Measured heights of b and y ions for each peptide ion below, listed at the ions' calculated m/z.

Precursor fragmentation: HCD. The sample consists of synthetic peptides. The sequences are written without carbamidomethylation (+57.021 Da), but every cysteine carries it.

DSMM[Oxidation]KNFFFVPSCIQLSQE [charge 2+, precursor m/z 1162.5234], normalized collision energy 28
276.12 8 y2
334.11 2 b3
363.15 11 y3
476.24 7 y4
481.14 5 b4
604.29 12 y5
609.24 4 b5
717.38 3 y6
723.28 6 b6
870.35 10 b7
877.41 1 y7
981.45 3 b16++
1017.42 8 b8
1061.49 100 y9
1160.56 14 y10
1164.49 10 b9
1263.55 41 b10
1307.63 2 y11

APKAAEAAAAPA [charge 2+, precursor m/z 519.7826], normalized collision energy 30
169.10 2 b2
187.11 100 y2
258.14 6 y3
297.19 1 b3
355.70 5 b8++
368.23 2 b4
391.21 6 b9++
439.27 3 b5
568.31 3 b6
639.35 6 b7
710.38 11 b8
781.42 18 b9
852.46 43 b10

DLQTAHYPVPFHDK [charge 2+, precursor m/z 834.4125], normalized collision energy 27
147.11 10 y1
229.12 5 b2
262.14 19 y2
357.18 7 b3
399.20 21 y3
529.26 8 b5
570.29 11 y9++
643.32 100 y5
656.33 23 y11++
666.32 52 b6
703.85 7 b12++
720.36 10 y12++
761.36 41 b13++
776.90 33 y13++
829.38 68 b7
839.44 79 y7
1002.50 47 y8
1025.51 56 b9
1139.56 35 y9
1210.60 26 y10
1269.63 7 b11
1311.65 9 y11

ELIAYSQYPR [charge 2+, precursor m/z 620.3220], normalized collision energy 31
175.12 3 y1
243.13 44 b2
272.17 12 y2
356.22 10 b3
407.20 2 y6++
427.26 4 b4
435.24 8 y3
563.29 9 y4
650.33 53 y5
813.39 71 y6
884.43 100 y7
997.51 39 y8

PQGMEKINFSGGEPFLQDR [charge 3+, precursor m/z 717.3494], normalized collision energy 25
175.12 10 y1
226.12 35 b2
283.14 5 b3
290.15 2 y2
388.21 55 y6++
414.18 5 b4
418.20 8 y3
449.73 2 b8++
523.26 5 b9++
531.29 10 y4
543.22 10 b5
566.78 5 b10++
595.29 2 b11++
671.32 8 b6
678.36 10 y5
688.32 43 b13++
775.41 100 y6
784.40 5 b7
804.41 5 y14++
868.93 5 y15++
898.45 5 b8
904.45 5 y7
934.45 2 y16++
961.47 12 y8
962.96 58 y17++
1018.50 43 y9
1026.99 12 y18++
1045.51 5 b9
1105.53 25 y10
1252.60 8 y11
1366.64 8 y12
1375.63 12 b13

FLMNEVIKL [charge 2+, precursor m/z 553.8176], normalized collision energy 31
132.10 3 y1
260.20 49 y2
261.16 43 b2
373.28 18 y3
392.20 1 b3
423.74 2 y7++
472.35 8 y4
480.28 1 y8++
601.39 7 y5
635.29 5 b5
715.43 27 y6
734.35 4 b6
846.48 100 y7
959.56 23 y8

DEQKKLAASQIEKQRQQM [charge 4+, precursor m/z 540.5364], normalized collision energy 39
150.06 95 y1
245.08 72 b2
278.12 10 y2
315.17 13 b5++
371.71 13 b6++
373.14 30 b3
407.23 10 b7++
409.72 28 y6++
474.24 22 y7++
486.26 11 b9++
530.78 34 y8++
550.29 27 b10++
562.28 59 y4
585.32 16 b15+++
594.81 25 y9++
628.01 15 b16+++
629.33 28 b5
638.33 68 y10++
673.85 50 y11++
690.34 100 y5
709.36 75 y12++
765.91 23 y13++
818.43 80 y6
829.95 16 y14++
884.48 14 b8
947.47 81 y7
1060.56 37 y8

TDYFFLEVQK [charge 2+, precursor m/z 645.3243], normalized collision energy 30
147.11 10 y1
217.08 55 b2
275.17 15 y2
374.24 20 y3
380.15 41 b3
455.76 1 y7++
503.28 25 y4
527.21 6 b4
616.37 40 y5
674.28 3 b5
763.43 100 y6
787.37 1 b6
910.50 69 y7
916.41 1 b7
1073.57 38 y8
1188.59 7 y9

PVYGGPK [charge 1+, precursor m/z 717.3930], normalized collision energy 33
147.11 4 y1
197.13 20 b2
244.17 29 y2
301.19 36 y3
358.21 61 y4
360.19 6 b3
417.21 5 b4
474.23 11 b5
521.27 100 y5
571.29 2 b6
620.34 15 y6

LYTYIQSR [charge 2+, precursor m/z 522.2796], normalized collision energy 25
262.15 4 y2
277.15 29 b2
333.68 1 y5++
378.20 9 b3
384.21 4 y6++
390.21 11 y3
465.74 3 y7++
503.29 23 y4
541.27 1 b4
666.36 27 y5
767.40 100 y6
930.47 10 y7

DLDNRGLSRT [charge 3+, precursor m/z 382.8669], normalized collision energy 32
120.07 2 y1
229.12 4 b2
276.17 1 y2
345.21 3 y6++
363.20 12 y3
402.23 70 y7++
459.74 100 y8++
476.28 2 y4
516.28 6 y9++
533.30 13 y5

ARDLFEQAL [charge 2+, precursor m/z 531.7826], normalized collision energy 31
132.10 47 y1
203.14 38 y2
228.15 4 b2
302.17 3 b5++
331.20 2 y3
343.17 8 b3
366.69 23 b6++
430.72 7 b7++
456.26 27 b4
466.24 7 b8++
603.32 75 b5
732.37 100 b6
860.43 98 b7
931.46 34 b8

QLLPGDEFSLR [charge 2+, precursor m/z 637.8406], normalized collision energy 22
175.12 1 y1
242.15 44 b2
355.23 61 b3
375.24 2 y3
460.73 100 y8++
517.27 19 y9++
522.30 2 y4
651.35 3 y5
823.39 3 y7
920.45 71 y8
1033.53 12 y9